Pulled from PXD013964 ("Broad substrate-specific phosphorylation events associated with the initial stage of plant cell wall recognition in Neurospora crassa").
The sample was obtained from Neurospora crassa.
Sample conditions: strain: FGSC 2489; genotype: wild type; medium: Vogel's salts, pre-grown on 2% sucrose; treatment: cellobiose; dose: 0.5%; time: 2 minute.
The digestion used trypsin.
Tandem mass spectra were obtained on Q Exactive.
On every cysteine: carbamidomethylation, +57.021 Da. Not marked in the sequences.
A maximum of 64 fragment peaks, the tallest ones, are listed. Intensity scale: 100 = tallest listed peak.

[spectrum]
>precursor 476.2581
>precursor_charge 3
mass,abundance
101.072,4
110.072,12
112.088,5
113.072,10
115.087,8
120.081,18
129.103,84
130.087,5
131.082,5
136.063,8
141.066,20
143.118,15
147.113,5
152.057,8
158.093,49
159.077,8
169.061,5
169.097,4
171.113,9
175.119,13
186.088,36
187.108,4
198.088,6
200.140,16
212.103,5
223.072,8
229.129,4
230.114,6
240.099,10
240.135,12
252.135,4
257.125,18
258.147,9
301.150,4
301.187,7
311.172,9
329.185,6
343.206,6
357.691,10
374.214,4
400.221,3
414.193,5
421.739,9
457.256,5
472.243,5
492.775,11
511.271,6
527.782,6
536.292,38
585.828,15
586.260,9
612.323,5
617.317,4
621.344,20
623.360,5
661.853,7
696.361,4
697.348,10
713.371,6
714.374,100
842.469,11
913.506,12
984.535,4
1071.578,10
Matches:
1. NAAVSAAKPCRGPK	confident
Modified residues: only the fixed ones
Chemical formula: C59H103N21O18S
Share of listed intensity explained: 78%
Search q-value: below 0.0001
From protein: Cystathionine gamma-synthase (met-7, P38675)
Protein positions: 180-193
Species: Neurospora crassa
Order taken from the database: N1-A2, C10-R11, G12-P13
Fragment annotation:
112.088,Imm-R-NH3
129.103,y1-H2O
130.087,y1-NH3
131.082,internal SA-CO
141.066,internal SA-H2O
143.118,internal AV-CO
147.113,y1
158.093,a2
159.077,internal SA
169.061,b2-NH3
169.097,internal VS-H2O
171.113,internal AV
186.088,b2
187.108,internal VS
200.140,internal AK
212.103,internal SAA-H2O
229.129,a3
230.114,internal SAA
240.099,b3-NH3
240.135,internal AVS-H2O
257.125,b3
258.147,internal AVS
301.187,y3
329.185,internal AAVS
357.691,y6^2+
414.193,internal PCR
421.739,y7^2+
457.256,y8^2+
492.775,y9^2+
527.782,y10-NH3^2+
536.292,y10^2+
585.828,y11^2+
617.317,y5
621.344,y12^2+
697.348,y6-NH3
714.374,y6
842.469,y7
913.506,y8
984.535,y9
1071.578,y10